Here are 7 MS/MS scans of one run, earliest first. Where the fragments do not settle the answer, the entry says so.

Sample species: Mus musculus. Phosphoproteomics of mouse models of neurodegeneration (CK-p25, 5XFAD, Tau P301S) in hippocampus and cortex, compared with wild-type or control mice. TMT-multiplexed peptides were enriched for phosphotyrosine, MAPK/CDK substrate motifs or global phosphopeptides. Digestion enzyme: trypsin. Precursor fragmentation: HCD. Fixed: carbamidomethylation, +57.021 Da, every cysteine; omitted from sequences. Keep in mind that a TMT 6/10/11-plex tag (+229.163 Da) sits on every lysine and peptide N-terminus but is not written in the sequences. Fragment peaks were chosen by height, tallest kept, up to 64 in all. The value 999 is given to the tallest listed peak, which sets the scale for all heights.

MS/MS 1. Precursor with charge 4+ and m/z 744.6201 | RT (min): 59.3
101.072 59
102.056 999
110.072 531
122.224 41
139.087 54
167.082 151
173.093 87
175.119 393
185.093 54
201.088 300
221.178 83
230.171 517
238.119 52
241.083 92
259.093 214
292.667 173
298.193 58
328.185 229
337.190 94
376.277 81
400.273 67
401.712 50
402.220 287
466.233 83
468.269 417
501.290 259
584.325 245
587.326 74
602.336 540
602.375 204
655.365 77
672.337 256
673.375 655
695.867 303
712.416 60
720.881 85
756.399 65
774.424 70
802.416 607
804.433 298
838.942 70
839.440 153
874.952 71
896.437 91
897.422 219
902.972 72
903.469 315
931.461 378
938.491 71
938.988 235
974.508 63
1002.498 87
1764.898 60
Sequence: GDVTAEEAAGAS(ph)PAKANGQEN(deam)GHVR
Posterior probability: 85%
Could also be: none in contention
Bond coverage: 12 of 24; Taxon: Mus musculus; Measured neutral mass: 2974.451 Da
Labelled peaks:
101.072 59 immonium Q
102.056 999 immonium E
110.072 531 immonium H
122.224 41 ?
139.087 54 ?
167.082 151 ?
173.093 87 internal TA
175.119 393 y1
185.093 54 ?
201.088 300 internal AE
221.178 83 ?
230.171 517 cleaved tag
238.119 52 y6³⁺
241.083 92 internal EE-H2O
259.093 214 internal EE
292.667 173 ?
298.193 58 ?
328.185 229 ?
337.190 94 ?
376.277 81 ?
400.273 67 ?
401.712 50 ?
402.220 287 b2
466.233 83 ?
468.269 417 y4
501.290 259 b3
584.325 245 b4-H2O
587.326 74 ?
602.336 540 b4
602.375 204 ?
655.365 77 b5-H2O
672.337 256 ?
673.375 655 b5
695.867 303 ?
712.416 60 ?
720.881 85 ?
756.399 65 ?
774.424 70 a6
802.416 607 b6
804.433 298 y13²⁺
838.942 70 y14-H3PO4²⁺
839.440 153 ?
874.952 71 ?
896.437 91 ?
897.422 219 y8
902.972 72 y16-H3PO4²⁺
903.469 315 a7
931.461 378 b7
938.491 71 y17-H3PO4²⁺
938.988 235 ?
974.508 63 a8
1002.498 87 b8
1764.898 60 ?

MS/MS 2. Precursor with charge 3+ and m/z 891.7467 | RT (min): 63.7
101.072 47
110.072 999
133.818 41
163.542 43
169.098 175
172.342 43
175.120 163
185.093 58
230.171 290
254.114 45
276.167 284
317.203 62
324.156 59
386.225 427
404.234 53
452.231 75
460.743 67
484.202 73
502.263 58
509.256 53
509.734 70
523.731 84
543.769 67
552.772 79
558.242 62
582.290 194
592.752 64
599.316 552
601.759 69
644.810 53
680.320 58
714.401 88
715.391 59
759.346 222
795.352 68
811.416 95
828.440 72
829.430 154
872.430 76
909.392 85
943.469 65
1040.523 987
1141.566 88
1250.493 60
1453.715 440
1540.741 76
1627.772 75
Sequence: SS(ph)PVN(deam)NHSSPSQTPALCPPETR
Posterior probability: 80%
Could also be: SS(ph)PVNN(deam)HSSPSQTPALCPPETR (prob. 10%)
Taxon: Mus musculus; Measured neutral mass: 2672.218 Da
Labelled peaks (first sequence):
101.072 47 immonium Q
110.072 999 immonium H
133.818 41 ?
163.542 43 ?
169.098 175 internal PA
172.342 43 ?
175.120 163 y1
185.093 58 internal SP
230.171 290 cleaved tag
254.114 45 ?
276.167 284 y2
317.203 62 b1
324.156 59 internal PPE
386.225 427 b2-H3PO4
404.234 53 ?
452.231 75 ?
460.743 67 ?
484.202 73 b2
502.263 58 y4
509.256 53 ?
509.734 70 ?
523.731 84 b7²⁺
543.769 67 ?
552.772 79 ?
558.242 62 b8-H2O²⁺
582.290 194 y5-NH3
592.752 64 ?
599.316 552 y5
601.759 69 b9-H2O²⁺
644.810 53 ?
680.320 58 b4
714.401 88 ?
715.391 59 ?
759.346 222 y6
795.352 68 b5
811.416 95 b6-H3PO4
828.440 72 ?
829.430 154 ?
872.430 76 y7
909.392 85 b6
943.469 65 y8
1040.523 987 y9
1141.566 88 y10
1250.493 60 ?
1453.715 440 y13
1540.741 76 y14
1627.772 75 y15

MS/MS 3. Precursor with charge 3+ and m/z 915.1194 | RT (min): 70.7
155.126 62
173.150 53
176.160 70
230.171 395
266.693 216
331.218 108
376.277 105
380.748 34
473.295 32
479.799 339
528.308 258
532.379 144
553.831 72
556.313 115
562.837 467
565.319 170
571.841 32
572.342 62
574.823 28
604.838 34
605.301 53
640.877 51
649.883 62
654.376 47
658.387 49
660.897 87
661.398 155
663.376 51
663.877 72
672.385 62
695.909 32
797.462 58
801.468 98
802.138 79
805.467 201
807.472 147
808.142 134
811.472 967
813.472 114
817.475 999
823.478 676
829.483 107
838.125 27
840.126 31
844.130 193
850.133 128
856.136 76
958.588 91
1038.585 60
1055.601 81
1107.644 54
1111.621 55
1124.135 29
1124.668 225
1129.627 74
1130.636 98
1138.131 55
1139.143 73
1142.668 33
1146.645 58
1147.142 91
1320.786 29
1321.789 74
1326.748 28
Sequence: TS(ph)SKESS(ph)PVPS(ph)PTLDRK
Posterior probability: 20%
Could also be: TSS(ph)KESS(ph)PVPS(ph)PTLDRK (prob. 15%); TSSKES(ph)S(ph)PVPS(ph)PTLDRK (prob. 10%); TS(ph)S(ph)KESSPVPS(ph)PTLDRK (prob. 5%)
The doubt is over which residue is modified.
Measured neutral mass: 2742.336 Da
Labelled peaks (first sequence):
155.126 62 ?
173.150 53 ?
176.160 70 ?
230.171 395 cleaved tag
266.693 216 y2²⁺
331.218 108 b1
376.277 105 y1
380.748 34 y4²⁺
473.295 32 ?
479.799 339 y6²⁺
528.308 258 ?
532.379 144 y2
553.831 72 ?
556.313 115 ?
562.837 467 y8-H3PO4²⁺
565.319 170 ?
571.841 32 ?
572.342 62 ?
574.823 28 ?
604.838 34 ?
605.301 53 ?
640.877 51 ?
649.883 62 ?
654.376 47 ?
658.387 49 ?
660.897 87 y10-H3PO4²⁺
661.398 155 ?
663.376 51 ?
663.877 72 ?
672.385 62 ?
695.909 32 ?
797.462 58 ?
801.468 98 ?
802.138 79 ?
805.467 201 ?
807.472 147 ?
808.142 134 ?
811.472 967 ?
813.472 114 ?
817.475 999 ?
823.478 676 ?
829.483 107 ?
838.125 27 ?
840.126 31 ?
844.130 193 ?
850.133 128 ?
856.136 76 ?
958.588 91 y6
1038.585 60 ?
1055.601 81 ?
1107.644 54 ?
1111.621 55 ?
1124.135 29 ?
1124.668 225 y8-H3PO4
1129.627 74 ?
1130.636 98 ?
1138.131 55 ?
1139.143 73 ?
1142.668 33 ?
1146.645 58 ?
1147.142 91 ?
1320.786 29 y10-H3PO4
1321.789 74 ?
1326.748 28 ?

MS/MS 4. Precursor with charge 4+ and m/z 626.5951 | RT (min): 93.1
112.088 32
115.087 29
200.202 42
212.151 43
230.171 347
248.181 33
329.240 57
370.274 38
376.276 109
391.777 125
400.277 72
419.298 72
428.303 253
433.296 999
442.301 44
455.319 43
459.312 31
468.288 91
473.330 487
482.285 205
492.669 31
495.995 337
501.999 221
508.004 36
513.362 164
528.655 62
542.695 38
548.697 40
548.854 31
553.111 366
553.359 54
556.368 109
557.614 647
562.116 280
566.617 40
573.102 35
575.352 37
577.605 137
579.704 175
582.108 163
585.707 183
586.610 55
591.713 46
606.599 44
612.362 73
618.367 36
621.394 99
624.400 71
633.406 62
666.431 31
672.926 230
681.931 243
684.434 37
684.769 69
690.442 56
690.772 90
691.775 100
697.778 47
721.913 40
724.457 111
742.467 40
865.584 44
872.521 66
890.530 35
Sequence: VAIIRT(ph)PPKS(ph)PAT(ph)PK
Posterior probability: 99%
Could also be: none in contention
Bond coverage: 7 of 14; Taxon: Mus musculus; Measured neutral mass: 2502.351 Da
Labelled peaks:
112.088 32 immonium R-NH3
115.087 29 ?
200.202 42 ?
212.151 43 ?
230.171 347 cleaved tag
248.181 33 ?
329.240 57 b1
370.274 38 ?
376.276 109 y1
391.777 125 b5²⁺
400.277 72 b2
419.298 72 ?
428.303 253 ?
433.296 999 b6-H3PO4²⁺
442.301 44 ?
455.319 43 y2-H2O
459.312 31 ?
468.288 91 ?
473.330 487 y2
482.285 205 b6²⁺
492.669 31 ?
495.995 337 ?
501.999 221 ?
508.004 36 ?
513.362 164 b3
528.655 62 ?
542.695 38 ?
548.697 40 ?
548.854 31 ?
553.111 366 ?
553.359 54 ?
556.368 109 y3-H3PO4
557.614 647 ?
562.116 280 ?
566.617 40 ?
573.102 35 ?
575.352 37 ?
577.605 137 ?
579.704 175 ?
582.108 163 ?
585.707 183 ?
586.610 55 ?
591.713 46 ?
606.599 44 ?
612.362 73 ?
618.367 36 ?
621.394 99 ?
624.400 71 ?
633.406 62 ?
666.431 31 ?
672.926 230 ?
681.931 243 ?
684.434 37 ?
684.769 69 ?
690.442 56 ?
690.772 90 ?
691.775 100 ?
697.778 47 ?
721.913 40 y9-H3PO4²⁺
724.457 111 y5-H3PO4
742.467 40 ?
865.584 44 b6-H3PO4
872.521 66 ?
890.530 35 ?

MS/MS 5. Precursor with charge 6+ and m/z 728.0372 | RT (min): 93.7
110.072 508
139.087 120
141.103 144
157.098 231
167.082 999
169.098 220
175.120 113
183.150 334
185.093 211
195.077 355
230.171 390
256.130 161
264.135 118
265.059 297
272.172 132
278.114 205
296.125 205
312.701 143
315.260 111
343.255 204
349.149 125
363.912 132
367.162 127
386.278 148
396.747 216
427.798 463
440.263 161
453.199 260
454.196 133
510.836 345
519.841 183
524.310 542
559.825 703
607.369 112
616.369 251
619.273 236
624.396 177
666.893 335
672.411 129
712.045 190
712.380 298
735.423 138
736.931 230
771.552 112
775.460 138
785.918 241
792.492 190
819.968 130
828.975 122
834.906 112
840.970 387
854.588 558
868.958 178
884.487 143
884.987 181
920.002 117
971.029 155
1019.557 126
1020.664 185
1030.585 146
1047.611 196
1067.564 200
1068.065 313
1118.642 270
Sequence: IAKT(ph)PS(ph)PPEEPSPLPS(ph)PTASPNHTLAPASPAPVRPR
Posterior probability: 35%
Could also be: IAKT(ph)PS(ph)PPEEPS(ph)PLPSPTASPNHTLAPASPAPVRPR (prob. 25%); IAKT(ph)PS(ph)PPEEPSPLPSPT(ph)ASPNHTLAPASPAPVRPR (prob. 10%); IAKT(ph)PSPPEEPS(ph)PLPS(ph)PTASPNHTLAPASPAPVRPR (prob. 10%)
The doubt is over which residue is modified.
Measured neutral mass: 4362.180 Da
Labelled peaks (first sequence):
110.072 508 immonium H
139.087 120 ?
141.103 144 internal AP-CO
157.098 231 internal PS-CO
167.082 999 internal PS-H2O
169.098 220 internal AP
175.120 113 y1
183.150 334 ?
185.093 211 internal PS
195.077 355 ?
230.171 390 cleaved tag
256.130 161 internal ASP
264.135 118 ?
265.059 297 internal PS(ph)
272.172 132 y2
278.114 205 ?
296.125 205 ?
312.701 143 y5²⁺
315.260 111 a1
343.255 204 b1
349.149 125 ?
363.912 132 ?
367.162 127 ?
386.278 148 b3²⁺
396.747 216 y7²⁺
427.798 463 b4-H3PO4²⁺
440.263 161 y8²⁺
453.199 260 internal PPEE
454.196 133 ?
510.836 345 ?
519.841 183 ?
524.310 542 y10²⁺
559.825 703 y11²⁺
607.369 112 y5-NH3
616.369 251 y12²⁺
619.273 236 ?
624.396 177 y5
666.893 335 y13²⁺
672.411 129 ?
712.045 190 ?
712.380 298 ?
735.423 138 y14²⁺
736.931 230 ?
771.552 112 b3
775.460 138 y7-NH3
785.918 241 b10-H3PO4²⁺
792.492 190 y7
819.968 130 ?
828.975 122 ?
834.906 112 b10²⁺
840.970 387 y16²⁺
854.588 558 b4-H3PO4
868.958 178 ?
884.487 143 y17²⁺
884.987 181 y17²⁺+i
920.002 117 y18²⁺
971.029 155 ?
1019.557 126 ?
1020.664 185 ?
1030.585 146 y10-NH3
1047.611 196 y10
1067.564 200 ?
1068.065 313 ?
1118.642 270 y11

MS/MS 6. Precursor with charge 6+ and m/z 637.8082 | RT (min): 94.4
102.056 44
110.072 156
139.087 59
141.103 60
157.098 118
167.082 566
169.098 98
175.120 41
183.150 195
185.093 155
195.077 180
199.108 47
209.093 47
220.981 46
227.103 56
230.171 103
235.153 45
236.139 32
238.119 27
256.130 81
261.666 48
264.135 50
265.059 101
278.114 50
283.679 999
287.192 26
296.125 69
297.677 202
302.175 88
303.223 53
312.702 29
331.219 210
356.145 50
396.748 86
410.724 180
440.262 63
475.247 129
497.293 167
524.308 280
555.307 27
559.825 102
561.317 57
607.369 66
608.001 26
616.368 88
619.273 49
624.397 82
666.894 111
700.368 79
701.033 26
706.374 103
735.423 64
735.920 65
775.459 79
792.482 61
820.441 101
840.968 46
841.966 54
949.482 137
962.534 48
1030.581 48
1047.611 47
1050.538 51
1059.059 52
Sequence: TPS(ph)PPEEPS(ph)PLPSPTAS(ph)PNHTLAPASPAPVRPR
Posterior probability: 25%
Could also be: TPS(ph)PPEEPSPLPS(ph)PTAS(ph)PNHTLAPASPAPVRPR (prob. 25%); TPS(ph)PPEEPS(ph)PLPS(ph)PTASPNHTLAPASPAPVRPR (prob. 20%); TPS(ph)PPEEPSPLPSPT(ph)AS(ph)PNHTLAPASPAPVRPR (prob. 5%)
The doubt is over which residue is modified.
Measured neutral mass: 3820.806 Da
Labelled peaks (first sequence):
102.056 44 immonium E
110.072 156 immonium H
139.087 59 ?
141.103 60 ?
157.098 118 ?
167.082 566 ?
169.098 98 ?
175.120 41 y1
183.150 195 ?
185.093 155 ?
195.077 180 ?
199.108 47 ?
209.093 47 ?
220.981 46 ?
227.103 56 ?
230.171 103 cleaved tag
235.153 45 ?
236.139 32 ?
238.119 27 internal PAS-H2O
256.130 81 internal PAS
261.666 48 ?
264.135 50 ?
265.059 101 ?
278.114 50 ?
283.679 999 ?
287.192 26 ?
296.125 69 ?
297.677 202 ?
302.175 88 ?
303.223 53 a1
312.702 29 y5²⁺
331.219 210 b1
356.145 50 internal PEE
396.748 86 y7²⁺
410.724 180 ?
440.262 63 y8²⁺
475.247 129 ?
497.293 167 b3-H3PO4
524.308 280 y10²⁺
555.307 27 ?
559.825 102 y11²⁺
561.317 57 ?
607.369 66 y5-NH3
608.001 26 ?
616.368 88 y12²⁺
619.273 49 ?
624.397 82 y5
666.894 111 y13²⁺
700.368 79 ?
701.033 26 ?
706.374 103 ?
735.423 64 y14²⁺
735.920 65 y14²⁺+i
775.459 79 y7-NH3
792.482 61 y7
820.441 101 b6-H3PO4
840.968 46 y16²⁺
841.966 54 ?
949.482 137 b7-H3PO4
962.534 48 ?
1030.581 48 y10-NH3
1047.611 47 y10
1050.538 51 ?
1059.059 52 ?

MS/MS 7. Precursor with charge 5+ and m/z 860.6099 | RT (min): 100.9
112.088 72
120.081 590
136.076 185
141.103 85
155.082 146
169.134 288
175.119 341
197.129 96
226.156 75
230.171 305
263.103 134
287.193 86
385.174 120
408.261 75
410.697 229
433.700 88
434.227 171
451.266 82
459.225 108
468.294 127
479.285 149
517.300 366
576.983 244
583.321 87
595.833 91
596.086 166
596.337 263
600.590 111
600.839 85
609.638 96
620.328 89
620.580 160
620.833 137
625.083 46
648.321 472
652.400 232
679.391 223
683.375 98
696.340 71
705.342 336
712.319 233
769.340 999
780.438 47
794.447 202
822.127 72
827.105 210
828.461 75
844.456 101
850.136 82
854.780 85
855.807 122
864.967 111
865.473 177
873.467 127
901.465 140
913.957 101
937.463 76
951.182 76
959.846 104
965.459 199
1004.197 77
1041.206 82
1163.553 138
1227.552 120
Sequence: GM(ox)YDGPVFDLTTT(ph)PKGGT(ph)PAGSTRGS(ph)PTRPNPPVR
Posterior probability: 35%
Could also be: GM(ox)YDGPVFDLT(ph)TTPKGGT(ph)PAGSTRGS(ph)PTRPNPPVR (prob. 10%); GM(ox)YDGPVFDLTT(ph)TPKGGT(ph)PAGSTRGS(ph)PTRPNPPVR (prob. 10%); GM(ox)YDGPVFDLT(ph)TT(ph)PKGGTPAGSTRGS(ph)PTRPNPPVR (prob. 5%)
The doubt is over which residue is modified.
Measured neutral mass: 4298.013 Da
Labelled peaks (first sequence):
112.088 72 immonium R-NH3
120.081 590 immonium F
136.076 185 immonium Y
141.103 85 ?
155.082 146 ?
169.134 288 ?
175.119 341 y1
197.129 96 ?
226.156 75 ?
230.171 305 cleaved tag
263.103 134 ?
287.193 86 b1
385.174 120 ?
408.261 75 ?
410.697 229 ?
433.700 88 ?
434.227 171 b2
451.266 82 y4-NH3
459.225 108 internal PVFD
468.294 127 y4
479.285 149 ?
517.300 366 y9²⁺
576.983 244 ?
583.321 87 ?
595.833 91 ?
596.086 166 ?
596.337 263 ?
600.590 111 ?
600.839 85 ?
609.638 96 y17³⁺
620.328 89 ?
620.580 160 ?
620.833 137 ?
625.083 46 ?
648.321 472 b4-CH4SO
652.400 232 ?
679.391 223 y6
683.375 98 ?
696.340 71 ?
705.342 336 b5-CH4SO
712.319 233 b4
769.340 999 b5
780.438 47 ?
794.447 202 ?
822.127 72 ?
827.105 210 ?
828.461 75 ?
844.456 101 ?
850.136 82 ?
854.780 85 ?
855.807 122 ?
864.967 111 y17-H3PO4²⁺
865.473 177 y17-H3PO4²⁺+i
873.467 127 ?
901.465 140 b7-CH4SO
913.957 101 y17²⁺
937.463 76 a7
951.182 76 ?
959.846 104 ?
965.459 199 b7
1004.197 77 ?
1041.206 82 ?
1163.553 138 b9-CH4SO
1227.552 120 b9